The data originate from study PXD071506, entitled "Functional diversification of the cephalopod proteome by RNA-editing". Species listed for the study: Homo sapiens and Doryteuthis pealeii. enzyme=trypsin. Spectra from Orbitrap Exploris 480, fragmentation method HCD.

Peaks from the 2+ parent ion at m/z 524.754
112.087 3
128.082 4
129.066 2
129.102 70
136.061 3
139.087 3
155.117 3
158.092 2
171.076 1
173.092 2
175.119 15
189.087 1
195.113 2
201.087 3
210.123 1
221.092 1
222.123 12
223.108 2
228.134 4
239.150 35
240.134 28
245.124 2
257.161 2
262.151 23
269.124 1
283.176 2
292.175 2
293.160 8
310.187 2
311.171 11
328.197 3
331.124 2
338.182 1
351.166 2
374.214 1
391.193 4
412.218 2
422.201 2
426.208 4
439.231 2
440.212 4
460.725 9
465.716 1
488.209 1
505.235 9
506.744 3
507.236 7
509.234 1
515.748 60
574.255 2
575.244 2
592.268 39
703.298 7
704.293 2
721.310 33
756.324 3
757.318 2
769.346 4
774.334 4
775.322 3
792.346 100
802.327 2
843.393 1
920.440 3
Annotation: [(175.119, "y1 +R"), (262.151, "y2 +S"), (391.193, "y3 +E"), (505.235, "y4 +N"), (592.268, "y5 +S"), (721.310, "y6 +E"), (792.346, "y7 +A"), (920.440, "y8 +K"), (460.725, "y8^2"), (257.161, "b2 +QK"), (328.197, "b3 +A"), (158.092, "y1-NH3"), (245.124, "y2-NH3"), (488.209, "y4-NH3"), (574.255, "y5-H2O"), (575.244, "y5-NH3"), (703.298, "y6-H2O"), (774.334, "y7-H2O"), (775.322, "y7-NH3"), (239.150, "b2-H2O"), (240.134, "b2-NH3"), (310.187, "b3-H2O"), (311.171, "b3-NH3"), (439.231, "b4-H2O"), (440.212, "b4-NH3"), (769.346, "b7-H2O"), (515.748, "parent-H2O^2"), (173.092, "internal AE-CO"), (201.087, "internal AE"), (331.124, "internal ESN"), (112.087, "immonium R-NH3")]
Candidate peptides:
1. QKAESNESR (confidence 0.99)
Mods: none
Elemental formula: C40H69N15O18
Monoisotopic mass: 1047.4945 Da
Intensity explained: 72%
Bonds covered: 8 of 8
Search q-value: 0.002
Protein match: Synaptosomal-associated protein (Q8T3S4)
Measured neutral mass: 1047.493 Da
Termini: one end was not made by the enzyme